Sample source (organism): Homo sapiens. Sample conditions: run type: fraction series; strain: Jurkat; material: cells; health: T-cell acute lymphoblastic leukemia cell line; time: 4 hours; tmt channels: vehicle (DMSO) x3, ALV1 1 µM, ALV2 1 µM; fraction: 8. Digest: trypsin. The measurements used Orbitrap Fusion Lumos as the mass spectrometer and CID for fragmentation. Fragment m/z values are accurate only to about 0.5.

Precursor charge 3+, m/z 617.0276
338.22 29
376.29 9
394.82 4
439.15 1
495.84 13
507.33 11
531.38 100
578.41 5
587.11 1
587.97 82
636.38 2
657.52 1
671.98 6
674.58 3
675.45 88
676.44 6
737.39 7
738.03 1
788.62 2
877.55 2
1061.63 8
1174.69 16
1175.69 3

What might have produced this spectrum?
(+229.16)-NYQLELALPAMK(+229.16)
Assignment confidence: 99%

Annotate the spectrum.
y1 = 376.29; y3 = 578.41; y4 = 675.45; y4++ = 338.22; y5 = 788.62; y5++ = 394.82; b5 = 877.55; b6++ = 495.84; b7 = 1061.63; b7++ = 531.38; b8 = 1174.69; b8++ = 587.97; b11++ = 737.39; y2 or b2 = 507.33; y4 isotope = 676.44; b8 isotope = 1175.69